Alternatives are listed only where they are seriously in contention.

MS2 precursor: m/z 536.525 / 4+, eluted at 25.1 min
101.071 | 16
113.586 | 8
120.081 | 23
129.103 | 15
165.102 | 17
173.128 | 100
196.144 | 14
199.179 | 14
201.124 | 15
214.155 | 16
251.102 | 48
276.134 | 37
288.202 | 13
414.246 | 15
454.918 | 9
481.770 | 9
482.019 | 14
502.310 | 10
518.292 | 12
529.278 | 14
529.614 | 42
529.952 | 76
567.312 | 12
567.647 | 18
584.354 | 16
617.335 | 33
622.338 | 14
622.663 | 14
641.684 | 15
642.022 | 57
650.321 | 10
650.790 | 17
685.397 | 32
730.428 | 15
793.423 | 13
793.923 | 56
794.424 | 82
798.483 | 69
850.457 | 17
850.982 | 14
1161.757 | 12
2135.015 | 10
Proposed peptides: {"DYSSHKENPLELLDAQKR": "90%"}
Modified residues: none
Calculated monoisotopic mass: 2142.0705 Da
Matched intensity: 16%
Bonds covered: 5 of 17
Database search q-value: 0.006
Organism: Eubacterium maltosivorans
Observed mass: 2142.071 Da
Peak assignments: 101.07 is immonium Q | 251.10 is a2 | 414.25 is y3-NH3 | 502.31 is y4 | 617.34 is y5 | 622.34 is y16^3 | 650.79 is b11^2 | 730.43 is y6

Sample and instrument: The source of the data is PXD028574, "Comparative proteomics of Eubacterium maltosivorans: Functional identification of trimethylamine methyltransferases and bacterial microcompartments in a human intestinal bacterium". Organism: Eubacterium maltosivorans. Cell pellets were sonicated, reduced (DTT), denatured (urea), alkylated (acrylamide), cleaned up by PAC on speedbeads, trypsin-digested overnight; peptides analysed by nanoLC-MS/MS on an Orbitrap Exploris 480. The sample: material: cells; medium: basal medium with 2.5 g/L peptone and 2.5 g/L yeast extract; time: late exponential phase. Digestion of the proteins employed trypsin. Spectra from Orbitrap Exploris 480, fragmentation method HCD.